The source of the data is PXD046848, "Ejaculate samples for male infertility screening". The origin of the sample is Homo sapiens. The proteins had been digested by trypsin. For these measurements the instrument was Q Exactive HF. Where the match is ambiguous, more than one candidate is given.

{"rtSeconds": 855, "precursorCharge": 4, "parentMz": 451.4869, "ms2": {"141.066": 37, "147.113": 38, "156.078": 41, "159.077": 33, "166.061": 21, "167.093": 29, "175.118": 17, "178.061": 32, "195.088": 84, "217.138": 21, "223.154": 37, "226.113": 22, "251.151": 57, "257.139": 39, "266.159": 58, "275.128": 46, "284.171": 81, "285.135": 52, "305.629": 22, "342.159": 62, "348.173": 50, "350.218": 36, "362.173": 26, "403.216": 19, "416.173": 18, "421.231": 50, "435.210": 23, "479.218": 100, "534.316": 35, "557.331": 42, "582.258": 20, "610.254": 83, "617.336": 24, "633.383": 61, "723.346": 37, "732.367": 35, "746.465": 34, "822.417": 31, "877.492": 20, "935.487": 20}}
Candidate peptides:
1. HLGGSQQLLHN[+0.9840]KQEGR 0.75
Annotated peaks: [(175.118, "y1"), (223.154, "a2"), (251.151, "b2"), (435.210, "y7++"), (617.336, "y5"), (732.367, "y6")]